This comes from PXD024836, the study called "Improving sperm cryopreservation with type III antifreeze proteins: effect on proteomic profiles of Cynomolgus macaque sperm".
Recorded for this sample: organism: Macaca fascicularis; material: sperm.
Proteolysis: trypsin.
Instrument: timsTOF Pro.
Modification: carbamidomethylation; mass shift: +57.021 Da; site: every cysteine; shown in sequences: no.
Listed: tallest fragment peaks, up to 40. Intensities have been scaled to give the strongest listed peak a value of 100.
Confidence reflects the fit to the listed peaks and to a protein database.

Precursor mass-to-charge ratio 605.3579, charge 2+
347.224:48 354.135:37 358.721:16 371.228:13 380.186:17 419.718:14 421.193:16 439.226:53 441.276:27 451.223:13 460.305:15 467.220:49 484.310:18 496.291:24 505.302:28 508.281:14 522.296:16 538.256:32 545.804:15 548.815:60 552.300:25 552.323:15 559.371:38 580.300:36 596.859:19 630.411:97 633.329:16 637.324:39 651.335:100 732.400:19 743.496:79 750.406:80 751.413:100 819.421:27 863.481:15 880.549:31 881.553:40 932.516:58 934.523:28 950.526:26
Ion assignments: [(347.224, "y3"), (460.305, "y4"), (559.371, "y5"), (630.411, "y6"), (743.496, "y7"), (880.549, "y8"), (505.302, "y9^2"), (548.815, "y10^2"), (467.220, "b4"), (580.300, "b5"), (651.335, "b6"), (750.406, "b7"), (863.481, "b8"), (950.526, "b9"), (496.291, "y9-18^2"), (633.329, "b6-18"), (732.400, "b7-18"), (932.516, "b9-18"), (439.226, "a4"), (354.135, "int. SEH"), (380.186, "int. EHL"), (451.223, "int. EHLA")]
Peptide: ISEHLAVISIK
Chance of being right: 99%
PTMs: none
Molecular formula: C55H96N14O16
Calculated monoisotopic mass: 1208.7129 Da
Error: -9.6 ppm
Explained intensity: 66%
Precursor neutral mass: 1208.701 Da
Order not fixed by the main ion series: I10-K11